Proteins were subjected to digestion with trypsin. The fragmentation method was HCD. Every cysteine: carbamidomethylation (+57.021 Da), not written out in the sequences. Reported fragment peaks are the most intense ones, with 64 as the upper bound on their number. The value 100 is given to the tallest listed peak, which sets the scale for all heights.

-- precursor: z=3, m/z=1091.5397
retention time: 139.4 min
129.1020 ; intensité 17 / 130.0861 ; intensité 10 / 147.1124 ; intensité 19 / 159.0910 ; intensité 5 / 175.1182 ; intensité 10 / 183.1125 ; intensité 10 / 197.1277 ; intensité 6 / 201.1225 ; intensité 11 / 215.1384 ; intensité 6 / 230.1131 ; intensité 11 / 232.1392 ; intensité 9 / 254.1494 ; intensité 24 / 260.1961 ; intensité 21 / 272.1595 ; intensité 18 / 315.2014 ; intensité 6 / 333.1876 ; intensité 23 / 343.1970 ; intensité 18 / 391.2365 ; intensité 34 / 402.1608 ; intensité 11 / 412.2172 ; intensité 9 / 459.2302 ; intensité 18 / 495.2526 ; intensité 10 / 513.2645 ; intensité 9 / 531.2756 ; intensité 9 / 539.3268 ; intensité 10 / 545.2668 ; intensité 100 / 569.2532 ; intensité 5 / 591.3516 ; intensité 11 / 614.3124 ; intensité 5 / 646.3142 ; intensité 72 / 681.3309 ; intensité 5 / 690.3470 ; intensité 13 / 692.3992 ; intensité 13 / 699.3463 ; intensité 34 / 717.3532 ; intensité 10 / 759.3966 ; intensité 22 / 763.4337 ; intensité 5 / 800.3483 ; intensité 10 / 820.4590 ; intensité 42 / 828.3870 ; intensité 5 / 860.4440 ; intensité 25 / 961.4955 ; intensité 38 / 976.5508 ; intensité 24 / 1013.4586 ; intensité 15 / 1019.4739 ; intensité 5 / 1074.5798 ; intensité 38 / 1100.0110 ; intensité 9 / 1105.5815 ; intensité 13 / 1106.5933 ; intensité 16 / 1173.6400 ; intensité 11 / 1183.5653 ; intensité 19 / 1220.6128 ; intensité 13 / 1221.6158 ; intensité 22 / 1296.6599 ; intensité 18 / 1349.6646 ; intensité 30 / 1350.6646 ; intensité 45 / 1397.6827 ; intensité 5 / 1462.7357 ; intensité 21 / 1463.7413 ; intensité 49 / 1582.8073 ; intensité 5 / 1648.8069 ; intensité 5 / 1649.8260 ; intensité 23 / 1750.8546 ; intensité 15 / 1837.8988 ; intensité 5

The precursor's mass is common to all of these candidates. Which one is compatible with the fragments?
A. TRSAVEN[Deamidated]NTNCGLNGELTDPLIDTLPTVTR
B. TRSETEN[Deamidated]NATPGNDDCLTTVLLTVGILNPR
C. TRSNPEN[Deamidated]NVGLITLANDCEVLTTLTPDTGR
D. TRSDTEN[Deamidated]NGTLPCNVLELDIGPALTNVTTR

C: TRSNPEN[Deamidated]NVGLITLANDCEVLTTLTPDTGR. The matched b and y ions number 2 for A, 2 for B, 19 for C and 1 for D.

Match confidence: strong, 90%
Peaks accounted for: 175.1182 = y1, 197.1277 = internal IT-H2O, 215.1384 = internal IT, 232.1392 = y2, 333.1876 = y3, 459.2302 = b4, 545.2668 = y5, 646.3142 = y6, 690.3470 = b13-H2O²⁺, 699.3463 = b13²⁺, 759.3966 = y7, 800.3483 = b7, 860.4440 = y8, 961.4955 = y9, 1013.4586 = b9, 1074.5798 = y10, 1100.0110 = b20²⁺, 1173.6400 = y11, 1183.5653 = b11, 1296.6599 = b12, 1350.6646 = y25-NH3²⁺, 1397.6827 = b13, 1462.7357 = y13